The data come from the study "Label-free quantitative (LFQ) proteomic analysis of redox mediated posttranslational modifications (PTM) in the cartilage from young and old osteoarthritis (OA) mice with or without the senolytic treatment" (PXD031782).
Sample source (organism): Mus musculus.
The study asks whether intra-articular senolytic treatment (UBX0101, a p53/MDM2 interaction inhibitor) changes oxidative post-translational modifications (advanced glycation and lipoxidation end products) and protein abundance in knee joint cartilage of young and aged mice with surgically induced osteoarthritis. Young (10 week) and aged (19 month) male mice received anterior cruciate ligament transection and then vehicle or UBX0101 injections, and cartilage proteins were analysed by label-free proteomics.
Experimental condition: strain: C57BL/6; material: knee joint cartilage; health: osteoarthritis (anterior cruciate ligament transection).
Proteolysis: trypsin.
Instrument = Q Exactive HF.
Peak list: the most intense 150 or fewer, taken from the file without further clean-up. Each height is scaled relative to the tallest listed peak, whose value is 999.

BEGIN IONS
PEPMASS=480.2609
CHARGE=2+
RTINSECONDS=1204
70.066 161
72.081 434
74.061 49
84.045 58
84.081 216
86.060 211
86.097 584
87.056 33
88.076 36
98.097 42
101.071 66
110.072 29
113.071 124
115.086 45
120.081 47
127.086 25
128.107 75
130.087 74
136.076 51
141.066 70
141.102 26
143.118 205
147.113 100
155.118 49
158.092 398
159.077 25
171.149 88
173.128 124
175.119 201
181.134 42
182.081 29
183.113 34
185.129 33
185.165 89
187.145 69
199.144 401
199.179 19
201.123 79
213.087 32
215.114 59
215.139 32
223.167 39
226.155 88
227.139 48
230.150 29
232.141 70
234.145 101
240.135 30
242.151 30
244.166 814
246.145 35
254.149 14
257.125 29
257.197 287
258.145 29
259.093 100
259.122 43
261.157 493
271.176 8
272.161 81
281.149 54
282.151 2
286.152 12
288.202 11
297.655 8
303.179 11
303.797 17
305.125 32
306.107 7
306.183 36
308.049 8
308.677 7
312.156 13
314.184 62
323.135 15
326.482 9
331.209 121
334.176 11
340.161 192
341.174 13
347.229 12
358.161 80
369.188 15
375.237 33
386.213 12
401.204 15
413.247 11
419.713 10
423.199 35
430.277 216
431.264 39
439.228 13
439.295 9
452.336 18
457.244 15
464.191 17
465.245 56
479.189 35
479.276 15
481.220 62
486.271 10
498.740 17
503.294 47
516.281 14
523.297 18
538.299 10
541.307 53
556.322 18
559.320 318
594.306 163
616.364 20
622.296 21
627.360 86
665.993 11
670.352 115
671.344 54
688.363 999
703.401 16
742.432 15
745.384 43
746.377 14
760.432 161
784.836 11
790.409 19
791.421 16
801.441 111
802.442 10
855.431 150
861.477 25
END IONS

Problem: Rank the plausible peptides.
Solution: (+57.02)-TIEEVVGR - strong

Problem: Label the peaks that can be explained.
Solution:
72.08	imm(V)
74.06	imm(T)
84.05	imm(E-H2O)
86.10	imm(L/I)
158.09	y1-NH3
159.08	b1
171.15	internal-VV-CO
175.12	y1
199.14	internal-VV
215.11	y2-NH3
232.14	y2
244.17	a2
254.15	b2-H2O
259.09	internal-EE
272.16	b2
314.18	y3-NH3
331.21	y3
358.16	internal-EEV
401.20	b3
413.25	y4-NH3
430.28	y4
541.31	y5-H2O
559.32	y5
670.35	y6-H2O
688.36	y6
801.44	y7
802.44	y7+i

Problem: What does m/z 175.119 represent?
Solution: m/z 175.119 is identified as y1, representing the last residue (R), charge 1+.

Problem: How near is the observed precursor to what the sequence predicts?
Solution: Error -1.2 ppm vs. calculated m/z 480.2615.

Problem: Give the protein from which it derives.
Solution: Aldehyde dehydrogenase, mitochondrial (Aldh2, P47738), residues 431 to 438.

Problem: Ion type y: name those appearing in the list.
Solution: y1, y2, y3, y4, y5, y6 and y7.